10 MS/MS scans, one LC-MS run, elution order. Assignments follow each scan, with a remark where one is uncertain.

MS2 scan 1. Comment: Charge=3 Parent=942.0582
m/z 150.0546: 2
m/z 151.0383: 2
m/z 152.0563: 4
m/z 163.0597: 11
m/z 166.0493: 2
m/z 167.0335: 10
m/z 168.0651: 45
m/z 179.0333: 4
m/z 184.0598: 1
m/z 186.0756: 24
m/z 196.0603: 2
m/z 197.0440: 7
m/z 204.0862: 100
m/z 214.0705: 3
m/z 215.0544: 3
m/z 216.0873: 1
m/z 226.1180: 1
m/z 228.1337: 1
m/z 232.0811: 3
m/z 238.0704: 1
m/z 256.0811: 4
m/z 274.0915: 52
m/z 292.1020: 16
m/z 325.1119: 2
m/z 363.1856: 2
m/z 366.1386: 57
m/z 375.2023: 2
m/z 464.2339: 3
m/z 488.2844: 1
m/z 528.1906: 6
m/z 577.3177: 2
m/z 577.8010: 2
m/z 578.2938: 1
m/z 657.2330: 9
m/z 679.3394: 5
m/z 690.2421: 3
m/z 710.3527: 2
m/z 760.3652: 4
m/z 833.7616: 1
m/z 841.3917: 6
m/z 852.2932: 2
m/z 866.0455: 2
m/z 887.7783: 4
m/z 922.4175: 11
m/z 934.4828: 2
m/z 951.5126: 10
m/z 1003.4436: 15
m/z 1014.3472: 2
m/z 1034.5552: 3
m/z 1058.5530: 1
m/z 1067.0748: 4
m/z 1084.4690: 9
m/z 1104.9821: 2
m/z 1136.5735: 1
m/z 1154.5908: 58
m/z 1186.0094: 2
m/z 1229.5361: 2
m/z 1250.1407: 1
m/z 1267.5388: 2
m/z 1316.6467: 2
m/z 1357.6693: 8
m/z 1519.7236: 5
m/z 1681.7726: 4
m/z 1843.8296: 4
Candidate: FLN(HexNAc3Hex6NeuAc1)LTSEK
How sure: 0.90
Formula: C114H186N14O67; Share of listed intensity explained: 78%; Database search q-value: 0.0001
Fragment ions:
ion	m/z
y3	363.1856
y4	464.2339
y5	577.3177
b3	375.2023
b4	488.2844
oxonium HexNAc-2H2O	168.0651
oxonium HexNAc-H2O	186.0756
oxonium HexNAc	204.0862
oxonium NeuAc-H2O	274.0915
oxonium NeuAc	292.1020
oxonium HexHexNAc	366.1386
oxonium Hex2HexNAc	528.1906
Y1^2+	577.8010
oxonium HexHexNAcNeuAc	657.2330
Y2^2+	679.3394
Y3^2+	760.3652
Y4^2+	841.3917
Y5^2+	922.4175
Y0	951.5126
Y1	1154.5908
Y2	1357.6693
Y3	1519.7236
Y4	1681.7726
Y5	1843.8296
internal-LN	228.1337

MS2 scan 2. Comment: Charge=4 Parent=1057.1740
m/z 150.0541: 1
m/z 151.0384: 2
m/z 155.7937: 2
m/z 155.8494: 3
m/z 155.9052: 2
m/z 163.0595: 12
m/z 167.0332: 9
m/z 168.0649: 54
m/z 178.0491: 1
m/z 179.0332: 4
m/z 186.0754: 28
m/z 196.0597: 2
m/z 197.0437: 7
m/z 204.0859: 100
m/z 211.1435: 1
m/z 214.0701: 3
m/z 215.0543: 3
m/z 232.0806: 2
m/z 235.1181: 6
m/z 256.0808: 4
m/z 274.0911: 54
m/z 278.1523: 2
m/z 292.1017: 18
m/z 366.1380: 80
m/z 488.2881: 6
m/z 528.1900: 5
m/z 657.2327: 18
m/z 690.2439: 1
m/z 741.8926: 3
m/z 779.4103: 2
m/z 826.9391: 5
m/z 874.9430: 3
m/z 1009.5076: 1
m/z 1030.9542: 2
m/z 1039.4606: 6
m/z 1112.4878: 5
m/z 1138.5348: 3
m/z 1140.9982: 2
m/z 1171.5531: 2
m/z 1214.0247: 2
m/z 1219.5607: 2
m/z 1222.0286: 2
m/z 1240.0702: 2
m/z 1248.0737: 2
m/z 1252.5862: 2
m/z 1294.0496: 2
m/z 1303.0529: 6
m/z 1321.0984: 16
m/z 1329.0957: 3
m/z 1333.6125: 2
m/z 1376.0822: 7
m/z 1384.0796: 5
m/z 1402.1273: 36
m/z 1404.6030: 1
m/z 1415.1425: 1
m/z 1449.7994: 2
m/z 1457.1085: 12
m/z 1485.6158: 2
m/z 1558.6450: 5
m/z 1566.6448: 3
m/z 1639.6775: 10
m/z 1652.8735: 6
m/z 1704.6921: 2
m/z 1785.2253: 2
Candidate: HPC(cam)N(HexNAc4Hex5Fuc1NeuAc2)ITEEDYQPLMK
How sure: 0.90
Formula: C170H269N27O92S2; Share of listed intensity explained: 67%; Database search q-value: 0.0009
Fragment ions:
ion	m/z
y2	278.1523
y4	488.2881
y6	779.4103
b2	235.1181
oxonium HexNAc-2H2O	168.0649
oxonium HexNAc-H2O	186.0754
oxonium HexNAc	204.0859
oxonium NeuAc-H2O	274.0911
oxonium NeuAc	292.1017
oxonium HexHexNAc	366.1380
oxonium Hex2HexNAc	528.1900
oxonium HexHexNAcNeuAc	657.2327
Y1^2+	1039.4606
Y1+Fuc^2+	1112.4878
Y2^2+	1140.9982
Y2+Fuc^2+	1214.0247
Y3^2+	1222.0286
Y4^2+	1303.0529
Y5^2+	1384.0796
internal-PL	211.1435

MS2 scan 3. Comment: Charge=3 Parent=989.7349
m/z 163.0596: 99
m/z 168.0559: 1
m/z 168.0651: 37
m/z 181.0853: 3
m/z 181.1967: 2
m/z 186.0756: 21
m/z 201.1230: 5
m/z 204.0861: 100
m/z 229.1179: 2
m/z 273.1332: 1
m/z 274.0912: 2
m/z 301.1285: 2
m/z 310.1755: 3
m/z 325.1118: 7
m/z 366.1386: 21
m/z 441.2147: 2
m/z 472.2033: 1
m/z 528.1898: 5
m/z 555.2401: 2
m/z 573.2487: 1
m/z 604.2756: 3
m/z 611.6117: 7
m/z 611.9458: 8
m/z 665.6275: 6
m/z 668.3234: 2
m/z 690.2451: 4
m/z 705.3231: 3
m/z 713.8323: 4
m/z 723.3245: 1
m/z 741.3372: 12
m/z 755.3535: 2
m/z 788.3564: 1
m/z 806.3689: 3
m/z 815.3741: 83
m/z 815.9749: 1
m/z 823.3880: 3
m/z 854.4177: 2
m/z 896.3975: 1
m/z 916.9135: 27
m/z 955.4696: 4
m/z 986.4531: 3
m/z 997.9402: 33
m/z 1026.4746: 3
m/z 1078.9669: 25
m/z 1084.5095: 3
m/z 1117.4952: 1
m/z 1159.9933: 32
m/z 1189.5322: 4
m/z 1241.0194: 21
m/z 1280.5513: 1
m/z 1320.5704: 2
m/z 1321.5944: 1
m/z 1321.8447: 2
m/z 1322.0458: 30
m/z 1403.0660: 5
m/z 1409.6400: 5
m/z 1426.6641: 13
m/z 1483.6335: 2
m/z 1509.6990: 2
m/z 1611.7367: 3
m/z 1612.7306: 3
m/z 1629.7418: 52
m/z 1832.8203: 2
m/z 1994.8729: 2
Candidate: DLN(HexNAc2Hex7)ETIHYMYK
How sure: 0.90
Formula: C122H191N17O65S; Share of listed intensity explained: 72%; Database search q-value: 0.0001
Fragment ions:
ion	m/z
y2	310.1755
y3	441.2147
y4	604.2756
y5	741.3372
y6	854.4177
y7	955.4696
y8	1084.5095
b2	229.1179
b4	472.2033
b5	573.2487
b7	823.3880
b8	986.4531
b9	1117.4952
b10	1280.5513
b5-18	555.2401
b6-18	668.3234
b7-17	806.3689
a2	201.1230
oxonium HexNAc-2H2O	168.0651
oxonium HexNAc-H2O	186.0756
oxonium HexNAc	204.0861
oxonium HexHexNAc	366.1386
oxonium Hex2HexNAc	528.1898
Y2^3+	611.6117
Y3^3+	665.6275
Y0^2+	713.8323
Y1^2+	815.3741
Y2^2+	916.9135
Y3^2+	997.9402
Y4^2+	1078.9669
Y5^2+	1159.9933
Y0	1426.6641
Y1	1629.7418
Y2	1832.8203
Y3	1994.8729
internal-HY-28	273.1332
internal-HY	301.1285
Y2^3+ iso1	611.9458

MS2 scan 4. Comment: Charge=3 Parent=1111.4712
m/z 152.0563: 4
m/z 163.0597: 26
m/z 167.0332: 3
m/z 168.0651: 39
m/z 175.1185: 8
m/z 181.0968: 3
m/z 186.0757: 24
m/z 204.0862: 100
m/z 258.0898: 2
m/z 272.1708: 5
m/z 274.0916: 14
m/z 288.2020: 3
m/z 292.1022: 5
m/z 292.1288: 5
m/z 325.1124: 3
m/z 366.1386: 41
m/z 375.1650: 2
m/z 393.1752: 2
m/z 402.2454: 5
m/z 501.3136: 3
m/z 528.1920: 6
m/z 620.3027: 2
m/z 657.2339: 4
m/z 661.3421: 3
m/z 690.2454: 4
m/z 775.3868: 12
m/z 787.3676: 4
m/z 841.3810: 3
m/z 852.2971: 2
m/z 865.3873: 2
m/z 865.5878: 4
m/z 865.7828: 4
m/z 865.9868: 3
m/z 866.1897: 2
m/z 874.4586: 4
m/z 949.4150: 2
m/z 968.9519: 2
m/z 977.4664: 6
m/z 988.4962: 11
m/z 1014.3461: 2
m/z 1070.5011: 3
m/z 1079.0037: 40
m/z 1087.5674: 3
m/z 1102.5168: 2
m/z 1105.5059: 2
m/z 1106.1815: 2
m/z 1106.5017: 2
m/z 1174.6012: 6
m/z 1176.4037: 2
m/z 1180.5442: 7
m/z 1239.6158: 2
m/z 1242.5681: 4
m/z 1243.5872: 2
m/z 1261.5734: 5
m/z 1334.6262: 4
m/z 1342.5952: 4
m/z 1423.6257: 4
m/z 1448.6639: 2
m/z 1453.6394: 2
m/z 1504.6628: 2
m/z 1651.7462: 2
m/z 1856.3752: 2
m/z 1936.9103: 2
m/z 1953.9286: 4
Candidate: YQTLNC(cam)SVNVNC(cam)VNIR plus an N-glycan near 1378 Da; its composition is open
How sure: 0.90
Fragment ions:
ion	m/z
y1	175.1185
y2	288.2020
y3	402.2454
y4	501.3136
y5	661.3421
y6	775.3868
y7	874.4586
y8	988.4962
y9	1087.5674
y10	1174.6012
y11	1334.6262
y12	1448.6639
b2	292.1288
b3	393.1752
b5	620.3027
b3-18	375.1650
b8-17	949.4150
oxonium HexNAc-2H2O	168.0651
oxonium HexNAc-H2O	186.0757
oxonium HexNAc	204.0862
oxonium HexHexNAc	366.1386
oxonium Hex2HexNAc	528.1920
Y2^3+	787.3676
Y3^3+	841.3810
Y0^2+	977.4664
Y1^2+	1079.0037
Y2^2+	1180.5442
Y3^2+	1261.5734
Y4^2+	1342.5952
Y5^2+	1423.6257
Y0	1953.9286

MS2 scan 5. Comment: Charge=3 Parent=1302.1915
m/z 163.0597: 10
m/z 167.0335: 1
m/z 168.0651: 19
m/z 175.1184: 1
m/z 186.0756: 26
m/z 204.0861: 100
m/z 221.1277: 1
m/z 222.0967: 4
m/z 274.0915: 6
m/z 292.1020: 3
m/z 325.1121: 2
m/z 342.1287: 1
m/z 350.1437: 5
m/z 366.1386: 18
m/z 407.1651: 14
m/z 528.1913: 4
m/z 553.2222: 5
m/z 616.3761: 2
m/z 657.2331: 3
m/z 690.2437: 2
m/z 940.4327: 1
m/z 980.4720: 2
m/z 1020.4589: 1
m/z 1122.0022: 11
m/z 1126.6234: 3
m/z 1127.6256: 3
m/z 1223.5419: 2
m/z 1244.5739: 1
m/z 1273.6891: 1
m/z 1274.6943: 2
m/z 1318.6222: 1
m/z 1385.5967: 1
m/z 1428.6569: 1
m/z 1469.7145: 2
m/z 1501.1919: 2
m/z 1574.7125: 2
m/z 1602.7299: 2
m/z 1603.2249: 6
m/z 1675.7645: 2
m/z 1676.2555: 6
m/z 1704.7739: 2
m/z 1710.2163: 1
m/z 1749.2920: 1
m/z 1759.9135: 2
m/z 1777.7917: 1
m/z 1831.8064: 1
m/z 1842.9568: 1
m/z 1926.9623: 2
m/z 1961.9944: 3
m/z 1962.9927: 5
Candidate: unidentified

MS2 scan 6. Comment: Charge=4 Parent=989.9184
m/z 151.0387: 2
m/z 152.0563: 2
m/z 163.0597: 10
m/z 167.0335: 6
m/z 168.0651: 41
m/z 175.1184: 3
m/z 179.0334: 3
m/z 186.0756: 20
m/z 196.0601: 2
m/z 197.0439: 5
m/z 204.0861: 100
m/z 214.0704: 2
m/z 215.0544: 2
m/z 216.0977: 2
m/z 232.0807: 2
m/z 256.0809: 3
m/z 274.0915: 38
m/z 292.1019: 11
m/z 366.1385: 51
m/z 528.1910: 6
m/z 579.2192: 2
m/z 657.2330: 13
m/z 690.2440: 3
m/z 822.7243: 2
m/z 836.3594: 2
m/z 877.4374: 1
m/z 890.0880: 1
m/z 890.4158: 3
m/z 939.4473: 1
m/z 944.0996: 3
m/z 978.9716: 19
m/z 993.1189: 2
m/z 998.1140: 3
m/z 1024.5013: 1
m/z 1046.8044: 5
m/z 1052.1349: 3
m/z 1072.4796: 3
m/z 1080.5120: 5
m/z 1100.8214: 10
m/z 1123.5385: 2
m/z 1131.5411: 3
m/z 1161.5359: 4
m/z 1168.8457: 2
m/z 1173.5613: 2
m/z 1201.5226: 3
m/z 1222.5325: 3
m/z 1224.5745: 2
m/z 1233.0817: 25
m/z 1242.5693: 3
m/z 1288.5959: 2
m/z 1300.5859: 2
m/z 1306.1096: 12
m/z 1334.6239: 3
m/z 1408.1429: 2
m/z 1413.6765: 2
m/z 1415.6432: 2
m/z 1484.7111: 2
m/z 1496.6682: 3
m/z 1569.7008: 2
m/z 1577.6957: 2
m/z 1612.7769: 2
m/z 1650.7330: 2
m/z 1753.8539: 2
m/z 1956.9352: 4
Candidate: TNSTFVQALVEHVKEEC(cam)DR carrying about 1695 Da of N-glycan of unsettled composition
How sure: 0.90
Fragment ions:
ion	m/z
y1	175.1184
y4	579.2192
y6	836.3594
y8	1072.4796
y9	1201.5226
y10	1300.5859
y11	1413.6765
y12	1484.7111
y13	1612.7769
b2	216.0977
y5-18	690.2440
oxonium HexNAc-2H2O	168.0651
oxonium HexNAc-H2O	186.0756
oxonium HexNAc	204.0861
oxonium NeuAc-H2O	274.0915
oxonium NeuAc	292.1019
oxonium HexHexNAc	366.1385
oxonium Hex2HexNAc	528.1910
oxonium HexHexNAcNeuAc	657.2330
Y2^3+	890.0880
Y3^3+	944.0996
Y4^3+	998.1140
Y5^3+	1052.1349
Y0^2+	1131.5411
Y1^2+	1233.0817
Y1+Fuc^2+	1306.1096
Y2^2+	1334.6239
Y3^2+	1415.6432
Y4^2+	1496.6682
Y5^2+	1577.6957
Y2^3+ iso1	890.4158

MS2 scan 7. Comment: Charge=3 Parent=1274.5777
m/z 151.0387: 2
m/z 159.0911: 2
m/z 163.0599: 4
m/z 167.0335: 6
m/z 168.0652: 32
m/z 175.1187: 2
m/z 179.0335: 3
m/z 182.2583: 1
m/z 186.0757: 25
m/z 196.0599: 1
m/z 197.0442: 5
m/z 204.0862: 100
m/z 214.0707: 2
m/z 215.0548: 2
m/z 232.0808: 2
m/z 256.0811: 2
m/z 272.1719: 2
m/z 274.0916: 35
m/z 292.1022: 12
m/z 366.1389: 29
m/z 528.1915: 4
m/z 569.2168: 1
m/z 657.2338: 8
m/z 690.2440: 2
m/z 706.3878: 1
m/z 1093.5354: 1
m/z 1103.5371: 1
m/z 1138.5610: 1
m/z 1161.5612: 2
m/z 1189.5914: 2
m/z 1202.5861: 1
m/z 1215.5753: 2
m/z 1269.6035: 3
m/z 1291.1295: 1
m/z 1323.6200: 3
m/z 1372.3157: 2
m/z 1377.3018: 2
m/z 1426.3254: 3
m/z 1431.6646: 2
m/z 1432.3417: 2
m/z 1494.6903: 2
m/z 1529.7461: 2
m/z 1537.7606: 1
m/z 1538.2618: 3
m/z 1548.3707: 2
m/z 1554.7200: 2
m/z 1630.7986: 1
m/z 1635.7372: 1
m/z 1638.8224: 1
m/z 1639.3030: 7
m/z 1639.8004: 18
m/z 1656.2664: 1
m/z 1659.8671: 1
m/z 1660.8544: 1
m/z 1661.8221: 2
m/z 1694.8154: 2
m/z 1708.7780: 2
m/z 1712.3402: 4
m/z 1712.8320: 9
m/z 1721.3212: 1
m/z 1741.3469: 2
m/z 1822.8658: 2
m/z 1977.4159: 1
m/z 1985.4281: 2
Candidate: unassigned

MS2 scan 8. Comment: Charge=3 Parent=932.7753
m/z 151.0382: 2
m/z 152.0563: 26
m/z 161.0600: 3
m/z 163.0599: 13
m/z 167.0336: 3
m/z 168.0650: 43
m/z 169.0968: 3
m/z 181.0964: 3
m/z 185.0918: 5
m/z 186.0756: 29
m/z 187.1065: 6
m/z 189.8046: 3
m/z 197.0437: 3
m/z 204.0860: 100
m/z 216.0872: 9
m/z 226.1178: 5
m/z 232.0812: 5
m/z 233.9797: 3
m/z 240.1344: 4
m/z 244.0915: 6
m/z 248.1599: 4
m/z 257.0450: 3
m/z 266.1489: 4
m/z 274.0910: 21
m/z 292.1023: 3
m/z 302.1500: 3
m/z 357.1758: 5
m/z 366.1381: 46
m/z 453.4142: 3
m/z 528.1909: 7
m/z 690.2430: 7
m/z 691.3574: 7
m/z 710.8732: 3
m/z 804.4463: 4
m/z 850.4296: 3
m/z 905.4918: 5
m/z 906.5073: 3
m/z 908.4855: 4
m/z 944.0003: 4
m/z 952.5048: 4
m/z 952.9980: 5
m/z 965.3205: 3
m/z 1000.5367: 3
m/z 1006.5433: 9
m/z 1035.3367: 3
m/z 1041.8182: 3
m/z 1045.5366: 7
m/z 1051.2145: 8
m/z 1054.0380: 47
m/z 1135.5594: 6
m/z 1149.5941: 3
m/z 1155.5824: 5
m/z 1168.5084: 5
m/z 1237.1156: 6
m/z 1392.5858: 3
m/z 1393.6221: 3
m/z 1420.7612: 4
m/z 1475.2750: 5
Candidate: QDILNNSLTTLSQDITK, glycosylated (about 892 Da of glycan, composition uncertain)
How sure: 0.90
Fragment ions:
ion	m/z
y2	248.1599
y6	691.3574
y7	804.4463
y8	905.4918
y9	1006.5433
b2	244.0915
b3	357.1758
oxonium HexNAc-2H2O	168.0650
oxonium HexNAc-H2O	186.0756
oxonium HexNAc	204.0860
oxonium HexHexNAc	366.1381
oxonium Hex2HexNAc	528.1909
Y0^2+	952.5048
Y1^2+	1054.0380
Y2^2+	1155.5824
Y0^2+ iso1	952.9980

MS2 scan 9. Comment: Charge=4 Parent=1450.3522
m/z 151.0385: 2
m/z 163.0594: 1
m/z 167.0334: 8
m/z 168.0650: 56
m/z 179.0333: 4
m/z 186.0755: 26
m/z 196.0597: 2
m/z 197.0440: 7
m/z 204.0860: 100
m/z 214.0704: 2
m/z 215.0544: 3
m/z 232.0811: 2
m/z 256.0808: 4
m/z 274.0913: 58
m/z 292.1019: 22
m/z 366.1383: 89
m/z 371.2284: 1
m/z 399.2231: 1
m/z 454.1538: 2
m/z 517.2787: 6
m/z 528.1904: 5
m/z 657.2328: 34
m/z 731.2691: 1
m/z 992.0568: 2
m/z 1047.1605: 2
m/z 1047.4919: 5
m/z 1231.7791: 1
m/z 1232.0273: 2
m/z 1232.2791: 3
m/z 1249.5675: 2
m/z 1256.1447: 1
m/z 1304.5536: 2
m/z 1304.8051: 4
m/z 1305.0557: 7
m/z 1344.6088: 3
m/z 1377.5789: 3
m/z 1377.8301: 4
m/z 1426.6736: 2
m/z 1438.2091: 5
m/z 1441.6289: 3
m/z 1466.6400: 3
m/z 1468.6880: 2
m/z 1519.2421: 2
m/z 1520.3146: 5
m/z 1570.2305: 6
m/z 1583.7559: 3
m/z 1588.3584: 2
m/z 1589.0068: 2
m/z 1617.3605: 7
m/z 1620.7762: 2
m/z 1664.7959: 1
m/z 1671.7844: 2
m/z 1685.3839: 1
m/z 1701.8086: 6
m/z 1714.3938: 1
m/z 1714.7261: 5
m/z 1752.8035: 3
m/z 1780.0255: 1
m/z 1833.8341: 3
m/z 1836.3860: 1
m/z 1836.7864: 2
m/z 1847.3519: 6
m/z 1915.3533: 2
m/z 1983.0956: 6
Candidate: not identified

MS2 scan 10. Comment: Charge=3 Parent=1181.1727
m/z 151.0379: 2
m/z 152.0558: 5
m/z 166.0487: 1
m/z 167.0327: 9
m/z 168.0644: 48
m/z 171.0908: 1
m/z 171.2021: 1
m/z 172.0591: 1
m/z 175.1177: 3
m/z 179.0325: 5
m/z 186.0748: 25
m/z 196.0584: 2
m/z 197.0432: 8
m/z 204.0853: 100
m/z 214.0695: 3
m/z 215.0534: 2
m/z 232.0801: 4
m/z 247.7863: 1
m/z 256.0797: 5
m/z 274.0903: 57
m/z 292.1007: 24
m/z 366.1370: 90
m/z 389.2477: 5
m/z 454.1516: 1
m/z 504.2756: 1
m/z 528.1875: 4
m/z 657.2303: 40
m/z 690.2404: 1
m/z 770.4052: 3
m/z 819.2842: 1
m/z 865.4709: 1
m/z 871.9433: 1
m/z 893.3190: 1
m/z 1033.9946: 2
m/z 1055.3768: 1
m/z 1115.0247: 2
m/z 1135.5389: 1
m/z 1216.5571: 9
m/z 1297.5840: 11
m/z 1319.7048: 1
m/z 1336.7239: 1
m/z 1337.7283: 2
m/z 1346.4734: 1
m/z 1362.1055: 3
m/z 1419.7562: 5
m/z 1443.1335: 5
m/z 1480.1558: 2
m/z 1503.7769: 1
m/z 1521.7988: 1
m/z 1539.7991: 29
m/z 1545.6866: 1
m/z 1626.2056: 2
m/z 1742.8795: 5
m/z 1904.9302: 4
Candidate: LMN(HexNAc4Hex5NeuAc2)LTFLDLTR
How sure: 0.90
Formula: C144H237N21O78S; Share of listed intensity explained: 81%; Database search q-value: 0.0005
Fragment ions:
ion	m/z
y1	175.1177
y3	389.2477
y4	504.2756
y7	865.4709
oxonium HexNAc-2H2O	168.0644
oxonium HexNAc-H2O	186.0748
oxonium HexNAc	204.0853
oxonium NeuAc-H2O	274.0903
oxonium NeuAc	292.1007
oxonium HexHexNAc	366.1370
oxonium Hex2HexNAc	528.1875
oxonium HexHexNAcNeuAc	657.2303
Y1^2+	770.4052
Y2^2+	871.9433
Y4^2+	1033.9946
Y5^2+	1115.0247
Y0	1336.7239
Y1	1539.7991
Y2	1742.8795
Y3	1904.9302
Y0 iso1	1337.7283

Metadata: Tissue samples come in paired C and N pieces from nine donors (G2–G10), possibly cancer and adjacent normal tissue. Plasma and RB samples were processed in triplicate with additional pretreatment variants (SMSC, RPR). Proteolytic enzyme: trypsin. Precursor fragmentation: HCD.